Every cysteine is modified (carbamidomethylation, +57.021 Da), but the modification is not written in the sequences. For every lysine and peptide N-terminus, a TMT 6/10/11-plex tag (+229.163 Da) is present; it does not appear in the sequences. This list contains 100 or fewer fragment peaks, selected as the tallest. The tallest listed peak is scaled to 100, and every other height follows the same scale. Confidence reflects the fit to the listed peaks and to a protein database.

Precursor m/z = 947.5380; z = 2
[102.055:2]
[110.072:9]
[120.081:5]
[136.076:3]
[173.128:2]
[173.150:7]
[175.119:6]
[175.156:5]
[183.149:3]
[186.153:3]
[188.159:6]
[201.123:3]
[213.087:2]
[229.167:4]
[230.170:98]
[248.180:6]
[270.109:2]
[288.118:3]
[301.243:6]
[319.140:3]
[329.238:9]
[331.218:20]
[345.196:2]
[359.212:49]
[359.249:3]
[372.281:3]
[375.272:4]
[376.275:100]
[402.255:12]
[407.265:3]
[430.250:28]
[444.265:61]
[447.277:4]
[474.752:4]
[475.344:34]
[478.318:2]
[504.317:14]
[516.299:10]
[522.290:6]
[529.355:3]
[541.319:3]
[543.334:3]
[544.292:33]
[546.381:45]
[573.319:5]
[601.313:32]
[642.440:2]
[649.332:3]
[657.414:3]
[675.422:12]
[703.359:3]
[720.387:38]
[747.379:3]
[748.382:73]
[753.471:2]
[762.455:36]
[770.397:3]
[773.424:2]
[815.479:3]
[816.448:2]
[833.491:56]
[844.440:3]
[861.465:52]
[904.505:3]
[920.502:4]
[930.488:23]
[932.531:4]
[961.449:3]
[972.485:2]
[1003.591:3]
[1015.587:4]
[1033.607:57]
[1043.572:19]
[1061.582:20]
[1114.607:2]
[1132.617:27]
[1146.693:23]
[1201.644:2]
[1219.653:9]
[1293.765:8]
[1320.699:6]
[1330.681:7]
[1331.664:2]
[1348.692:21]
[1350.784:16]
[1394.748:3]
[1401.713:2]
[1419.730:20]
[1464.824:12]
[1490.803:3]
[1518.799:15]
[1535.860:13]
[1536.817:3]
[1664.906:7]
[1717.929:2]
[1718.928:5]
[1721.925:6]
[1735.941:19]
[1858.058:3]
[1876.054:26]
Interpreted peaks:
m/z 376.275: y1
m/z 475.344: y2
m/z 546.381: y3
m/z 675.422: y4
m/z 762.455: y5
m/z 833.491: y6
m/z 1033.607: y8
m/z 1146.693: y9
m/z 1293.765: y10
m/z 1350.784: y11
m/z 1464.824: y12
m/z 1535.860: y13
m/z 359.212: b1
m/z 430.250: b2
m/z 544.292: b3
m/z 601.313: b4
m/z 748.382: b5
m/z 861.465: b6
m/z 1061.582: b8
m/z 1132.617: b9
m/z 1219.653: b10
m/z 1348.692: b11
m/z 1419.730: b12
m/z 1518.799: b13
m/z 359.249: y1-NH3
m/z 529.355: y3-NH3
m/z 657.414: y4-H2O
m/z 815.479: y6-H2O
m/z 844.440: b6-NH3
m/z 930.488: b7-H2O
m/z 1043.572: b8-H2O
m/z 1114.607: b9-H2O
m/z 1201.644: b10-H2O
m/z 1330.681: b11-H2O
m/z 1331.664: b11-NH3
m/z 1401.713: b12-H2O
m/z 331.218: a1
m/z 402.255: a2
m/z 516.299: a3
m/z 573.319: a4
m/z 720.387: a5
m/z 1320.699: a11
m/z 1490.803: a13
m/z 173.128: int. IS-CO
m/z 201.123: int. IS
m/z 270.109: int. ASE-H2O
m/z 288.118: int. ASE
m/z 319.140: int. NGF
m/z 102.055: imm E
m/z 120.081: imm F
m/z 230.170: cleaved tag
Possible sequences:
#1 EANGFISIASEAVK: 99%
Monoisotopic mass: 1893.0613 Da
Error: +0.1 ppm
Cleavages seen: 12 of 13
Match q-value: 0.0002

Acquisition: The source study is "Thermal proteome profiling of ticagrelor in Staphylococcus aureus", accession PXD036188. The sample is from Staphylococcus aureus. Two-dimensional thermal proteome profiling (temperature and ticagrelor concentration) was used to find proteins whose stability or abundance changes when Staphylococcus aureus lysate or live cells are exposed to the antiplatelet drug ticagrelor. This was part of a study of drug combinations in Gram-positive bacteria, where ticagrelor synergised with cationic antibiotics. The sample: tmt mix: ticagrelor doses and temperatures (2D thermal proteome profiling). The peptides result from digestion with trypsin. Instrument = Q Exactive.